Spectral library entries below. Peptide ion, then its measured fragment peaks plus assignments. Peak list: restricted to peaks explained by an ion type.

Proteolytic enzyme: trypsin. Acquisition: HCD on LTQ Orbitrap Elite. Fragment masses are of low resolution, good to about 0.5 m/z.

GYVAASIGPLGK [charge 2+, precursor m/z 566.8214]
129.15 [10](y1-H2O) 136.10 [22](Imm-Y) 187.15 [7](y2-NH3) 193.10 [56](a2) 204.18 [17](y2) 221.07 [68](b2) 320.16 [43](b3) 391.27 [12](b4) 414.30 [24](y4) 415.31 [7](y4+i)
434.26 [8](a5) 462.21 [5](b5) 471.36 [54](y5) 472.31 [10](y5+i) 531.29 [5](b6-H2O) 549.26 [5](b6) 584.42 [20](y6) 585.44 [5](y6+i) 671.44 [49](y7) 672.46 [14](y7+i)
742.49 [68](y8) 743.48 [22](y8+i) 813.52 [100](y9) 814.50 [36](y9+i) 912.59 [27](y10) 913.61 [11](y10+i)
Confidence: almost certain

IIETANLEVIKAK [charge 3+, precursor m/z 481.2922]
129.09 [36](y1-H2O) 147.10 [20](y1) 199.19 [100](a2) 218.19 [20](y2) 227.18 [29](b2) 346.29 [24](y3) 457.73 [12](y8(2+)) 459.37 [25](y4) 475.43 [11](p-H2O(3+)) 493.56 [15](y9(2+))
558.41 [40](y5) 559.41 [10](y5+i) 608.64 [48](y11(2+)) 642.37 [11](b6) 665.01 [28](y12(2+)) 669.48 [9](y6-H2O) 687.45 [47](y6) 688.52 [14](y6+i) 800.54 [20](y7) 801.52 [12](y7+i)
914.61 [16](y8) 915.59 [12](y8+i) 985.62 [19](y9) 986.73 [8](y9+i) 1086.74 [8](y10)
Confidence: almost certain

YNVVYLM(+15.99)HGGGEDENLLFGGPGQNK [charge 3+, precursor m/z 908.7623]
261.15 [26](y2) 278.14 [84](b2) 377.17 [62](b3) 543.28 [23](y5) 657.44 [91](y7) 658.43 [27](y7+i) 804.49 [100](y8) 805.50 [61](y8+i) 845.40 [16](y17(2+)) 848.24 [31](b15(2+))
904.73 [54](b16(2+)) 917.49 [64](y9) 918.53 [36](y9+i) 1124.98 [15](y21(2+)) 1174.75 [44](y22(2+))
Confidence: almost certain